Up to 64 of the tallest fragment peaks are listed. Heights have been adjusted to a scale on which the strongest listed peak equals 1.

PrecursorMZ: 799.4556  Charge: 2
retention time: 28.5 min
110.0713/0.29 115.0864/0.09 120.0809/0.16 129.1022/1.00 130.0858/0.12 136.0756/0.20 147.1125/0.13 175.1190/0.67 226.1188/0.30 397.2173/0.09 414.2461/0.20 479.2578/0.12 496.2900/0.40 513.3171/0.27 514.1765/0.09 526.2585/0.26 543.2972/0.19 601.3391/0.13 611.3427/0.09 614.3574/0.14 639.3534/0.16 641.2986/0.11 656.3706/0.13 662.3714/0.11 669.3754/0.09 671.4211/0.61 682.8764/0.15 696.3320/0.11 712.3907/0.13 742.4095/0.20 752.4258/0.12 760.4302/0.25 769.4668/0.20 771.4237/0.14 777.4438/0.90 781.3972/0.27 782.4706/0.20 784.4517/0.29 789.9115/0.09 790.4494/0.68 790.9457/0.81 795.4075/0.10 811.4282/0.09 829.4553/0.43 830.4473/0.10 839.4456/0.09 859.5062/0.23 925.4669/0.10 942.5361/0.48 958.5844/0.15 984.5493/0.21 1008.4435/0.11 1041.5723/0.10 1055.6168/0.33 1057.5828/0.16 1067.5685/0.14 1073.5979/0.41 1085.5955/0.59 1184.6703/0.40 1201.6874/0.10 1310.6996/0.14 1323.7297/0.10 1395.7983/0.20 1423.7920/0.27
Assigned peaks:
- y1, 175.12
- y4, 513.32
- y5, 614.36
- y6, 742.41
- y7, 829.46
- y8, 942.54
- y9, 1055.62
- y10, 1184.67
- b4, 414.25
- b5, 543.30
- b6, 656.37
- b7, 769.47
- b9, 984.55
- b10, 1085.60
- b12, 1310.70
- b13, 1423.79
- b13^2, 712.39
- y4-NH3, 496.29
- y7-H2O, 811.43
- y11-NH3, 1323.73
- y11-NH3^2, 662.37
- b4-NH3, 397.22
- b5-NH3, 526.26
- b6-NH3, 639.35
- b7-NH3, 752.43
- b8-NH3, 839.45
- b10-H2O, 1067.57
- a13, 1395.80
- parent-H2O^2, 790.45
- parent-NH3^2, 790.95
- internal PQ, 226.12
Top candidate: SGIREILSQTPQIR (99%)
PTMs: none
Calculated monoisotopic mass: 1596.8948 Da
Precursor mass error: +1.2 ppm
Cleavages seen: 9 of 13
From protein: DNA polymerase beta domain protein region (Amuc_1691, B2UM65)
Protein's organism: Akkermansia muciniphila
Measured neutral mass: 1596.897 Da
Order taken from the database: S1-R4, P11-Q12

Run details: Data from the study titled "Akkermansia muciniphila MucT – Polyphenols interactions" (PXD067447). Taxon: Akkermansia muciniphila ATCC BAA-835. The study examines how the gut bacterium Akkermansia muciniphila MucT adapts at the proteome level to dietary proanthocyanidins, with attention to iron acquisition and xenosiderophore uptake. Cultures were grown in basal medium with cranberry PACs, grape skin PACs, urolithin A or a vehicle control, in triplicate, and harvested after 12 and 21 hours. Experimental condition: strain: MucT (ATCC BAA-835); material: cells; medium: basal medium; treatment: vehicle control; time: 21 h. Proteolysis: trypsin. Mass spectrometer Orbitrap Exploris 480, fragmentation HCD.